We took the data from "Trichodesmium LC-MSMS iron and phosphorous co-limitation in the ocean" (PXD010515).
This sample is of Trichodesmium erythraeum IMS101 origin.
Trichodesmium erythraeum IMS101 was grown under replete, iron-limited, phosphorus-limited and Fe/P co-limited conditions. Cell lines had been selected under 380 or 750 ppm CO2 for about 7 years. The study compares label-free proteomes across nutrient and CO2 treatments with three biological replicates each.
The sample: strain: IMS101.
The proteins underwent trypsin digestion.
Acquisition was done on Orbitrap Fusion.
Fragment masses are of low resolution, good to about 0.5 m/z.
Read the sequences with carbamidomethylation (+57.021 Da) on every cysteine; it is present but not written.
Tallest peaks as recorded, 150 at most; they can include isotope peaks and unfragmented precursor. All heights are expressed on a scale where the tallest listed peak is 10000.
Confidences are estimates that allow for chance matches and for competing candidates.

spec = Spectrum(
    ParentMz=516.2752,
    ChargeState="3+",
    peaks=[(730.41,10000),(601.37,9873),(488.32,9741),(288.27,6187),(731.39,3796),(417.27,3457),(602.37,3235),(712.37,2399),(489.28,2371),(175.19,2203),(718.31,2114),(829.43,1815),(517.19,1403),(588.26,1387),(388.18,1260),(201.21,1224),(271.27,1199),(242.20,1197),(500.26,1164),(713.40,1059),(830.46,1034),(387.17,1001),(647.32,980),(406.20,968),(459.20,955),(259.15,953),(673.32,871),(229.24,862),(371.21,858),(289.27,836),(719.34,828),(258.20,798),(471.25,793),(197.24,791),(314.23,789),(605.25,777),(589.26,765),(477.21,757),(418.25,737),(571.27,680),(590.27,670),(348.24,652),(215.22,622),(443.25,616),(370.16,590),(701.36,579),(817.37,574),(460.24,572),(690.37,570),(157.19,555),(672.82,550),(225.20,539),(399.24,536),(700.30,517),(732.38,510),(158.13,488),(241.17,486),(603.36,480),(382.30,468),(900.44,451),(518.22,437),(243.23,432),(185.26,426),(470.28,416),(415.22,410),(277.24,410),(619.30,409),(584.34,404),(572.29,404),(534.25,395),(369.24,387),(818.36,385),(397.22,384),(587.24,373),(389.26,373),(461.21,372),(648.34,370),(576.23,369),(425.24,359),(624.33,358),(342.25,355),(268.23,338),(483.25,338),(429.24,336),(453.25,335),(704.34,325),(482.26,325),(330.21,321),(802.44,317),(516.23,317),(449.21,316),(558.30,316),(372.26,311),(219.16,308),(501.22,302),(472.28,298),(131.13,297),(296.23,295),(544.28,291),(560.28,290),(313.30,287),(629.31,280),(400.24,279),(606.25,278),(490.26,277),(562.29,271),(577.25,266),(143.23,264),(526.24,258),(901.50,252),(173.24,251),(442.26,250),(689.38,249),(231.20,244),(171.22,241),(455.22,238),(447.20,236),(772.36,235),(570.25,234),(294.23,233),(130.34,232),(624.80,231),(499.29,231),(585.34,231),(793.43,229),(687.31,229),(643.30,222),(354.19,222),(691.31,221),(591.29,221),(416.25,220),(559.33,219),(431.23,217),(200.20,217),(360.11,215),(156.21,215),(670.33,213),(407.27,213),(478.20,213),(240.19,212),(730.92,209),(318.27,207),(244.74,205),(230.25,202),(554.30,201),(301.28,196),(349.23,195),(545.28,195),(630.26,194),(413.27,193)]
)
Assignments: {"175.19": "y1", "288.27": "y2", "417.27": "y3", "488.32": "y4", "601.37": "y5", "730.41": "y6", "829.43": "y7", "242.20": "b2", "371.21": "b3", "500.26": "b4", "647.32": "b5", "718.31": "b6", "271.27": "y2-NH3", "372.26": "b3 13C", "418.25": "y3 13C", "489.28": "y4 13C", "501.22": "b4 13C", "602.37": "y5 13C", "648.34": "b5 13C", "719.34": "b6 13C", "830.46": "y7 13C"}
Best match: LQEEFAVELAELR [99%]
Mods: none | Formula: C69H111N17O23 | Error: -0.1 ppm | Cleavages seen: 11 of 12 | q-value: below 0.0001 | Protein: Carbohydrate-selective porin OprB (Tery_4466, Q10WC1) | Measured neutral mass: 1545.804 Da | Order not fixed by the main ion series: L1-Q2